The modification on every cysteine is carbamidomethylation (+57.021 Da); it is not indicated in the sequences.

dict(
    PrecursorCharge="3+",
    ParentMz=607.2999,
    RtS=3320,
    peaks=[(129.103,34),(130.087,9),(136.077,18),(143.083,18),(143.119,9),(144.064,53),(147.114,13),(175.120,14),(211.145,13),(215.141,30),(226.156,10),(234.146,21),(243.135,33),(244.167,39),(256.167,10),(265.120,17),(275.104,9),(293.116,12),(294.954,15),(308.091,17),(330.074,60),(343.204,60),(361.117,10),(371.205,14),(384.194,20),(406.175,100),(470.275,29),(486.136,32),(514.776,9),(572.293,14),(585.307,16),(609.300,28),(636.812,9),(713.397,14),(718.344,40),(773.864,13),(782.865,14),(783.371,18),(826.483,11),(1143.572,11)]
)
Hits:
* AALEYEDSDIKDVHSK [0.99]
Modifications: none
Formula: C78H122N20O30
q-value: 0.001
Marked peaks:
147.11 y1
234.15 y2
371.21 y3
470.28 y4
585.31 y5
713.40 y6
826.48 y7
514.78 y9^2
1143.57 y10
572.29 y10^2
636.81 y11^2
718.34 y12^2
782.87 y13^2
143.08 b2
256.17 b3
129.10 y1-H2O
130.09 y1-NH3
773.86 y13-H2O^2
136.08 imm(Y)
783.37 y13^2+i

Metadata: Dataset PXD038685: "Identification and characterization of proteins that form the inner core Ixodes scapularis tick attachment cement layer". The study's record names Ixodes scapularis and Oryctolagus cuniculus. Sample conditions: extract: urea protein extract, trypsin digest. Cleavage enzyme: trypsin. Run on Q Exactive HF.